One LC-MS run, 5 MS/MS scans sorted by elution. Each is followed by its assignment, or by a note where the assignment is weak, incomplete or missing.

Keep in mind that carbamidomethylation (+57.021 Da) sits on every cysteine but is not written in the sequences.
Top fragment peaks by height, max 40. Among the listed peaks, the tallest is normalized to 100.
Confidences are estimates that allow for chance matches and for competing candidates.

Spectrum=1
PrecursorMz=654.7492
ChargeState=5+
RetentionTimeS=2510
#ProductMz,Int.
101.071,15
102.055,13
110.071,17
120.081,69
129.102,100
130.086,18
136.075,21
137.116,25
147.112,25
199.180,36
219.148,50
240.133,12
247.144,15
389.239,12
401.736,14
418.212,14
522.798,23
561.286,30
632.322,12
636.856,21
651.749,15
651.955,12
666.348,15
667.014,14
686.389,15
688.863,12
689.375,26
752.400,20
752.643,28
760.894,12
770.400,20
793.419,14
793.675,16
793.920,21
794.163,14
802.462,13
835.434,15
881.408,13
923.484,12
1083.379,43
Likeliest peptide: VFQKYTKYSKHDMNKVLDLELKGDIEK (confidence 0.90)
Molecular formula: C148H237N37O44S; Mass error: -2.1 ppm; Cleavages seen: 10 of 26; Measured neutral mass: 3268.710 Da
Marked peaks:
| m/z | ion |
|---|---|
| 101.071 | imm. Q |
| 102.055 | imm. E |
| 110.071 | imm. H |
| 120.081 | imm. F |
| 129.102 | y1-H2O |
| 130.086 | y1-NH3 |
| 136.075 | imm. Y |
| 147.112 | y1 |
| 219.148 | a2 |
| 247.144 | b2 |
| 389.239 | y3 |
| 401.736 | y7++ |
| 522.798 | y9++ |
| 561.286 | y5 |
| 636.856 | y11++ |
| 666.348 | b5 |
| 686.389 | y12++ |
| 689.375 | y6 |
| 802.462 | y7 |

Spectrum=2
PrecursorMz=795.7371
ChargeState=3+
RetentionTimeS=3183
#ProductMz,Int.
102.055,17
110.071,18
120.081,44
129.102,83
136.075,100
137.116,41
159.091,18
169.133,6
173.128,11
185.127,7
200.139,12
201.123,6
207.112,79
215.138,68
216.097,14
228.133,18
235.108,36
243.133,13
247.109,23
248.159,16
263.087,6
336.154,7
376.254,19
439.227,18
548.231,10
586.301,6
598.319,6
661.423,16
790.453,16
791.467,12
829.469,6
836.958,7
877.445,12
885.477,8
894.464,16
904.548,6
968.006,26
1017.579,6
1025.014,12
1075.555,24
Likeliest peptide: AYTNFDAERDALNIETAIKTK via the M+1 peak (confidence 0.85); AYTN[Deamidated]FDAERDALNIETAIKTK (confidence 0.05)
Either deamidation, or the instrument picked a heavier isotope.
Molecular formula: C104H166N28O36; Cleavages seen: 10 of 20; Measured neutral mass: 2384.189 Da (M+1 peak)
Marked peaks, assuming the first:
| m/z | ion |
|---|---|
| 102.055 | imm. E |
| 120.081 | imm. F |
| 129.102 | y1-H2O |
| 136.075 | imm. Y |
| 185.127 | internal AL |
| 200.139 | internal LN-CO |
| 207.112 | a2 |
| 215.138 | internal IE-CO |
| 216.097 | internal TN |
| 228.133 | internal LN |
| 235.108 | b2 |
| 243.133 | internal IE |
| 248.159 | y2 |
| 336.154 | b3 |
| 376.254 | y3 |
| 661.423 | y6 |
| 790.453 | y7 |
| 836.958 | y15++ |
| 885.477 | y16-H2O++ |
| 894.464 | y16++ |
| 968.006 | y17++ |
| 1017.579 | y9 |
| 1025.014 | y18++ |
| 1075.555 | y19++ |

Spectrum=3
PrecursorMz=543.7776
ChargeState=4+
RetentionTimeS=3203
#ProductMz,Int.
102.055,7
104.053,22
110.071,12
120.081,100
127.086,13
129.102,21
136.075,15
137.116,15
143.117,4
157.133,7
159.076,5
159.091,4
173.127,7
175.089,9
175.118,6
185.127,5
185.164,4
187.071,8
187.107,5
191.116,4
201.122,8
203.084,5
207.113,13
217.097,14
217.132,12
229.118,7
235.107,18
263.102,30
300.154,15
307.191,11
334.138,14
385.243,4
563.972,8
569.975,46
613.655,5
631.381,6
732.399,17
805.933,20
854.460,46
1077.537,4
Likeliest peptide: FDAMPFTLRAFEDEKKAR (confidence 0.90)
Molecular formula: C98H150N26O28S; Mass error: -0.9 ppm; Cleavages seen: 7 of 17; Measured neutral mass: 2171.081 Da
Marked peaks:
| m/z | ion |
|---|---|
| 102.055 | imm. E |
| 104.053 | imm. M |
| 120.081 | imm. F |
| 159.076 | internal DA-CO |
| 175.089 | internal AM-CO |
| 175.118 | y1 |
| 187.071 | internal DA |
| 203.084 | internal AM |
| 235.107 | a2 |
| 263.102 | b2 |
| 307.191 | y5-H2O++ |
| 334.138 | b3 |
| 569.975 | y14+++ |
| 613.655 | y15+++ |
| 631.381 | y5 |
| 732.399 | y12++ |
| 805.933 | y13++ |
| 854.460 | y14++ |

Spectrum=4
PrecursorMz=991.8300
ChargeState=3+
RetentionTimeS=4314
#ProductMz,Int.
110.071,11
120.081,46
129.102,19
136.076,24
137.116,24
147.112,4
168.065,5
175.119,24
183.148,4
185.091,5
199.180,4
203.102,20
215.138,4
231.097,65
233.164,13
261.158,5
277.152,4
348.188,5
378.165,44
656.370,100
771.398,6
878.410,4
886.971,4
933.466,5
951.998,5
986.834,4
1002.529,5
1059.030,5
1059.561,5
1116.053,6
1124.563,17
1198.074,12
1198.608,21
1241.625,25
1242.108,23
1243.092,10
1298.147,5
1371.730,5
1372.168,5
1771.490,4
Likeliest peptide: TEFLSFMNTELAAFTKN[Deamidated]QKDPGVLDR (confidence 0.45); TEFLSFMNTELAAFTKNQ[Deamidated]KDPGVLDR (confidence 0.20); TEFLSFMNTELAAFTKNQKDPGVLDR via the M+1 peak (confidence 0.20)
Measured neutral mass: 2972.468 Da
Marked peaks, assuming the first:
| m/z | ion |
|---|---|
| 120.081 | imm. F |
| 175.119 | y1 |
| 203.102 | a2 |
| 231.097 | b2 |
| 233.164 | internal FL-CO |
| 261.158 | internal FL |
| 348.188 | internal FLS |
| 378.165 | b3 |
| 656.370 | y6 |
| 771.398 | y7 |
| 951.998 | y17++ |
| 1002.529 | y18++ |
| 1059.561 | y19++ |
| 1116.053 | y20-H2O++ |
| 1124.563 | y10-H2O |
| 1198.608 | y21++ |
| 1242.108 | y22++ |
| 1371.730 | y12 |
| 1372.168 | y24++ |

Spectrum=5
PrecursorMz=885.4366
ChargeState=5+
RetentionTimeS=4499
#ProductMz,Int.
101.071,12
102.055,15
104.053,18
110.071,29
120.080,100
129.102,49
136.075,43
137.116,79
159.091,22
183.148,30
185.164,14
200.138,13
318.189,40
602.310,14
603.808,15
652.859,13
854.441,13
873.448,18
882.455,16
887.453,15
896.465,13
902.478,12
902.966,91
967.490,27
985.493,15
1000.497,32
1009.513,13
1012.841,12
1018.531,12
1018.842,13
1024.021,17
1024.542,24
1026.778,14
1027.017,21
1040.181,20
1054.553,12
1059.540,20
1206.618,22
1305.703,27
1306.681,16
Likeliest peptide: KIGYNPDTVAFVPISGWNGDNMLEPSANMPWFKGWKVTR (confidence 0.60)
Measured neutral mass: 4422.147 Da
Marked peaks:
| m/z | ion |
|---|---|
| 102.055 | imm. E |
| 104.053 | imm. M |
| 120.080 | imm. F |
| 136.075 | imm. Y |
| 159.091 | imm. W |
| 602.310 | y15+++ |
| 603.808 | b11++ |
| 652.859 | y10++ |
| 854.441 | y14++ |
| 902.966 | y15++ |
| 967.490 | y16++ |
| 1000.497 | b19-NH3++ |
| 1024.021 | y17++ |
| 1040.181 | y27+++ |
| 1059.540 | b10 |
| 1206.618 | b11 |
| 1305.703 | b12 |

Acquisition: Sample origin: Homo sapiens. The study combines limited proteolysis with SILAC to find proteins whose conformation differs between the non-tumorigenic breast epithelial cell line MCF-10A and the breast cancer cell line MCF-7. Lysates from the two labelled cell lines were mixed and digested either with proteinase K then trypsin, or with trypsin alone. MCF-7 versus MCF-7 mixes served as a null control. Sample conditions: material: cell lysate; method: SILAC, Q Exactive; silac pair: MCF-10A vs MCF-7. The digestion used trypsin. Fragmentation was done with HCD.